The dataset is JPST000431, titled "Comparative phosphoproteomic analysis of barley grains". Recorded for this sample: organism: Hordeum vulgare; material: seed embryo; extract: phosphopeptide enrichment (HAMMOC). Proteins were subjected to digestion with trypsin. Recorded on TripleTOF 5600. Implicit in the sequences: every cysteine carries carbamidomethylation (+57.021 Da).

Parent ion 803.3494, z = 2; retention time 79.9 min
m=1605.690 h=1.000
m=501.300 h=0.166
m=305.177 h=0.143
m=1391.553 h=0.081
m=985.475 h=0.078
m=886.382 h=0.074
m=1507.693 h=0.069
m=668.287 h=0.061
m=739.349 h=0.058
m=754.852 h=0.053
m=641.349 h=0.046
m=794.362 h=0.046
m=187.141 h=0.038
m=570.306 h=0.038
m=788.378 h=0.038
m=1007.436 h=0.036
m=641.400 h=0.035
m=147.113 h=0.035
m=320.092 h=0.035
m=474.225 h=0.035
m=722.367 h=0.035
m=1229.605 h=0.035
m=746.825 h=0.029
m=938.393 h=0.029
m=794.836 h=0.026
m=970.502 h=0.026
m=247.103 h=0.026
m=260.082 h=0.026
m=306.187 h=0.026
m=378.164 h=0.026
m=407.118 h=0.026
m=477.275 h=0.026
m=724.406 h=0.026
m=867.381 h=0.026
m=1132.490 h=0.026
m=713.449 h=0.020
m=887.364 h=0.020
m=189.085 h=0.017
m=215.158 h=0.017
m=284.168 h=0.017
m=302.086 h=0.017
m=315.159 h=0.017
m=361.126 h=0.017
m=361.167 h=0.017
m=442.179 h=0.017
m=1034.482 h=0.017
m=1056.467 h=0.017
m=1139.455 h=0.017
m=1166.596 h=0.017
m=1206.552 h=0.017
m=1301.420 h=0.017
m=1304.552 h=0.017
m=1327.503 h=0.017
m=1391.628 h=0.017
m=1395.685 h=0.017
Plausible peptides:
#1 ITSGDM[Oxidation]VM[Oxidation]AS[Phospho]PVSAK (prob. 99%)
Modifications: oxidation on M6, oxidation on M8 and phosphorylation on S10
Chemical formula: C62H109N16O27PS2
Mass error: +1.0 ppm
Intensity explained: 35%
Bonds covered: 10 of 14
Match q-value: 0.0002
What each peak is: 501.300 y5, 305.177 y3, 1391.553 y13, 886.382 y8, 739.349 y7, 641.349 y7-H3PO4, 794.362 parent-H2O++, 187.141 a2, 1007.436 b10-H3PO4, 147.113 y1, 320.092 internal-GDM[Oxidation], 474.225 b5, 746.825 y14++, 938.393 b9, 794.836 parent-NH3++, 867.381 b8, 1132.490 y10, 284.168 b3-H2O, 361.167 y7-H2O++, 1034.482 y10-H3PO4, 1206.552 y12-H3PO4, 1304.552 y12